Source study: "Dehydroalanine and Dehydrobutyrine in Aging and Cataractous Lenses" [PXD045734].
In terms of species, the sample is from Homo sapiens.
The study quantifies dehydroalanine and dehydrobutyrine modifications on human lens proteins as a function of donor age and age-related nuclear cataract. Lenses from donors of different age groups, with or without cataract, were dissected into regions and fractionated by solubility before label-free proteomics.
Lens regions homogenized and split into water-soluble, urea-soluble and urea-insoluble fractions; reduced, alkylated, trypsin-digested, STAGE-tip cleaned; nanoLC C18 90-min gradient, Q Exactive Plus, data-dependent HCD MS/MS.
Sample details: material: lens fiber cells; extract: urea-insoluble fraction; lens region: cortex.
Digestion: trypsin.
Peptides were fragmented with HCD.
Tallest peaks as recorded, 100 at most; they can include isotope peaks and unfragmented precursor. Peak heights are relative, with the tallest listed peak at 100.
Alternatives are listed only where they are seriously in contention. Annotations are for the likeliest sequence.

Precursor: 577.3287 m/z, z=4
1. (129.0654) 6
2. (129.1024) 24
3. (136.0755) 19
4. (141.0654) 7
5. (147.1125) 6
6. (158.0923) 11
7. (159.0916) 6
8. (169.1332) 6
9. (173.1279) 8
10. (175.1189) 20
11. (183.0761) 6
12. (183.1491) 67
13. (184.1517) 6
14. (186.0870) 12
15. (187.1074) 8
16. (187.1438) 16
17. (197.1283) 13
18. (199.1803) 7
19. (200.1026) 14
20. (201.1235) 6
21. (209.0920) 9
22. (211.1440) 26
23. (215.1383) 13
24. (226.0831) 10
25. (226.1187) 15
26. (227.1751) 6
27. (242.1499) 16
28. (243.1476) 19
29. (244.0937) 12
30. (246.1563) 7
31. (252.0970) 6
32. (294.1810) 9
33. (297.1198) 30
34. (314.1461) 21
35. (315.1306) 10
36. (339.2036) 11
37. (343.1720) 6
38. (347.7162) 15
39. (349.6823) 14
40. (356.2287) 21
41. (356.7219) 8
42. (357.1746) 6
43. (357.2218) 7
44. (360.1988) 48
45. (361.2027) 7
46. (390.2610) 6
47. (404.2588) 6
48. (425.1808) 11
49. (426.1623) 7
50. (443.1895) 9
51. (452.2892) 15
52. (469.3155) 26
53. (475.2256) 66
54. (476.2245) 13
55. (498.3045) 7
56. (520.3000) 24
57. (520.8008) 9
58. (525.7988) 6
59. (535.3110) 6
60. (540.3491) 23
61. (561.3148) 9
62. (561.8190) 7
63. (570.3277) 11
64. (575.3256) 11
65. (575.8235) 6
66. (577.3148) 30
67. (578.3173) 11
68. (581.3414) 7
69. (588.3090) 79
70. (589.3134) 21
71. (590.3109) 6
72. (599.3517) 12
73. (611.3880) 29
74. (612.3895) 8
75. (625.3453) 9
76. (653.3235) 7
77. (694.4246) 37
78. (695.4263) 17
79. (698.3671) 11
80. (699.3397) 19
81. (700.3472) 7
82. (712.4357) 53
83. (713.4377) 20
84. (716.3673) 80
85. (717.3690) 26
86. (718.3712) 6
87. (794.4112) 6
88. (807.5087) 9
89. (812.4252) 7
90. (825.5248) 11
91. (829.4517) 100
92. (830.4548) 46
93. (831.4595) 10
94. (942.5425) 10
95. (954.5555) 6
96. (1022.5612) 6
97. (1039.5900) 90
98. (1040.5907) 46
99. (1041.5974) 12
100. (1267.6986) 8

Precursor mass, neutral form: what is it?
Neutral mass: 2305.286 Da; formula: (m/z − 1.00728) × 4.

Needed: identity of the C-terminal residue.
That is arginine (R).

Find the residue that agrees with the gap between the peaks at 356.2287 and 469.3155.
Between the peaks lies a gap of 113.0868, matching leucine or isoleucine (L/I), for which the residue mass is 113.0841.

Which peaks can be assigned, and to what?
175.1189 (y1 +R), 246.1563 (y2 +A), 360.1988 (y3 +N), 475.2256 (y4 +D), 588.3090 (y5 +I), 716.3673 (y6 +Q), 829.4517 (y7 +L), 942.5425 (y8 +I), 1039.5900 (y9 +P), 520.3000 (y9²⁺), 243.1476 (b2 +NK), 356.2287 (b3 +I), 469.3155 (b4 +I), 540.3491 (b5 +A), 611.3880 (b6 +A), 712.4357 (b7 +T), 356.7219 (b7²⁺), 825.5248 (b8 +I), 954.5555 (b9 +E), 570.3277 (b11²⁺ +NA), 1267.6986 (b12 +Q), 158.0923 (y1-NH3), 343.1720 (y3-NH3), 699.3397 (y6-NH3), 349.6823 (y6-H2O²⁺), 812.4252 (y7-NH3), 1022.5612 (y9-NH3), 575.3256 (y10-H2O²⁺), 226.1187 (b2-NH3), 339.2036 (b3-NH3), 452.2892 (b4-NH3), 694.4246 (b7-H2O), 347.7162 (b7-H2O²⁺), 807.5087 (b8-H2O), 404.2588 (b8-H2O²⁺), 525.7988 (b10-H2O²⁺), 561.3148 (b11-H2O²⁺), 625.3453 (b12-H2O²⁺), 183.1491 (int PI-CO), 186.0870 (int NA), 187.1438 (int TI-CO), 197.1283 (int TI-H2O), 199.1803 (int II-CO), 200.1026 (int AQ), 211.1440 (int PI), 215.1383 (int TI), 226.0831 (int EN-H2O), 227.1751 (int II), 242.1499 (int LQ), 244.0937 (int EN), 297.1198 (int ENA-H2O), 314.1461 (int NAQ), 315.1306 (int ENA), 357.1746 (int IEN), 443.1895 (int ENAQ), 184.1517 (int PI-CO isotope), 357.2218 (b7²⁺ isotope), 361.2027 (y3 isotope), 476.2245 (y4 isotope), 520.8008 (y9²⁺ isotope), 561.8190 (b11-H2O²⁺ isotope), 575.8235 (y10-H2O²⁺ isotope), 589.3134 (y5 isotope), 612.3895 (b6 isotope), 695.4263 (b7-H2O isotope), 700.3472 (y6-NH3 isotope), 713.4377 (b7 isotope), 717.3690 (y6 isotope), 718.3712 (y6 2nd isotope), 830.4548 (y7 isotope), 831.4595 (y7 2nd isotope), 1040.5907 (y9 isotope), 1041.5974 (y9 2nd isotope)

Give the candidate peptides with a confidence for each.
NKIIAATIENAQPILQIDNAR (99%)

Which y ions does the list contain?
y1, y2, y3, y4, y5, y6, y7, y8 and y9.

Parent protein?
Keratin, type I cytoskeletal 16 (KRT16, P08779), residues 176 to 196.

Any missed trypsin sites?
n = 1; after K2.

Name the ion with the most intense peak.
mz=829.4517; ion=y7; description=the last 7 residues (LQIDNAR), charge 1+